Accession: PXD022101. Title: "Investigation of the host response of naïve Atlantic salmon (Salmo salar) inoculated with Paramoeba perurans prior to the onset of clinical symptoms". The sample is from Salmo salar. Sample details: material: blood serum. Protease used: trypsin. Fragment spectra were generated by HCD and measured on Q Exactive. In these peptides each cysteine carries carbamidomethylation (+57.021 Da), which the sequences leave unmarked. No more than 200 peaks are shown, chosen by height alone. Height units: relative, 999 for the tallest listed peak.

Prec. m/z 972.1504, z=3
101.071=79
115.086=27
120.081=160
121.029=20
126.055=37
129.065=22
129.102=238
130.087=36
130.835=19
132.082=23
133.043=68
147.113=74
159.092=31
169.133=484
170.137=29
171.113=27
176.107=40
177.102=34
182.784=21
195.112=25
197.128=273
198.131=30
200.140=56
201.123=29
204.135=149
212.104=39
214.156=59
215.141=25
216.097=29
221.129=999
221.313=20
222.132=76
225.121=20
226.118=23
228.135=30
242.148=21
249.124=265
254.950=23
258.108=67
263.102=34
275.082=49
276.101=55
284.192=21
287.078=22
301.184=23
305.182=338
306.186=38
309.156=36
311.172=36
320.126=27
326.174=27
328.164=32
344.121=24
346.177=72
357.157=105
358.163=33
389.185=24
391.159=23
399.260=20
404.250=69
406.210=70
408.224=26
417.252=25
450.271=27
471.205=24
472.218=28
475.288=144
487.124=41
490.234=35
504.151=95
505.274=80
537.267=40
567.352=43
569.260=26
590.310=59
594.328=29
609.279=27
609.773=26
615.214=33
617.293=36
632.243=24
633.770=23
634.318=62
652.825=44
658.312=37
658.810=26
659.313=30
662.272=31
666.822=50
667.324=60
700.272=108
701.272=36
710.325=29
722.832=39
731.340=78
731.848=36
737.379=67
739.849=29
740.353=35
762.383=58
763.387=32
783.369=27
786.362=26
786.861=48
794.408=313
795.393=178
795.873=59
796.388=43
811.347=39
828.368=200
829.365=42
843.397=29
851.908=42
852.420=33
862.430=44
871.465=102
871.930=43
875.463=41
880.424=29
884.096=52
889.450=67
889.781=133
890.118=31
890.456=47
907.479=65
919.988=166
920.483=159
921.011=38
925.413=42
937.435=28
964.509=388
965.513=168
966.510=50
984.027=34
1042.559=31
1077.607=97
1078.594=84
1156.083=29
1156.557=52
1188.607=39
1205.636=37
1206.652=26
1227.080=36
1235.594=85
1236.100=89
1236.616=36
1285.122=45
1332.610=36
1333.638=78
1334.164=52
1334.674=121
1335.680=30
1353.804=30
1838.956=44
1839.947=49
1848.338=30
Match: TFPVCNNDKPPPNVEQLGLGFDAVTGK (99%)
Theoretical neutral mass: 2913.4331 Da; Precursor error: -1.3 ppm; Share of listed intensity explained: 71%; Backbone bonds with an ion: 19 of 26; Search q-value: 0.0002; Residues whose order the peaks leave open: T1-F2, C5-D8, P11-V14
Peak labels:
Q immonium 101.071
F immonium 120.081
y1-H2O 129.102
y1-NH3 130.087
C(cam) immonium 133.043
y1 147.113
internal PV-CO 169.133
internal PV-CO isotope 170.137
internal LG 171.113
internal PP 195.112
internal PV 197.128
internal PV isotope 198.131
internal VT 201.123
y2 204.135
internal PN 212.104
internal QL-CO 214.156
a2 221.129
a2 isotope 222.132
internal GLG 228.135
internal QL 242.148
b2 249.124
internal EQ 258.108
internal FD 263.102
internal CN 275.082
y3 305.182
y3 isotope 306.186
internal PPN 309.156
internal PNV 311.172
internal GFD 320.126
b3-H2O 328.164
internal NND 344.121
b3 346.177
internal PVC 357.157
internal PVC isotope 358.163
y8-NH3^2 389.185
internal GFDA 391.159
y4 404.250
internal PPPN 406.210
internal PPNV 408.224
internal PVCN 471.205
internal NNDK 472.218
y5 475.288
internal CNND 504.151
internal PPPNV 505.274
internal PPNVE 537.267
y6 590.310
y12-H2O^2 594.328
internal PPPNVE 634.318
internal PVCNND 700.272
internal PVCNND isotope 701.272
y7 737.379
y8 794.408
y17^2 871.465
y25^3 889.450
y25^3 isotope 889.781
y25^3 2nd isotope 890.118
y25^3 3rd isotope 890.456
y9 907.479
y18^2 919.988
y18^2 isotope 920.483
y10 964.509
y10 isotope 965.513
y10 2nd isotope 966.510
y19^2 984.027
y11 1077.607
y12-NH3 1188.607
y12 1205.636
y23-NH3^2 1227.080
y23^2 1235.594
y23^2 isotope 1236.100
y24^2 1285.122
y25^2 1333.638
y13 1334.674
y13 isotope 1335.680
y18 1838.956
y18 isotope 1839.947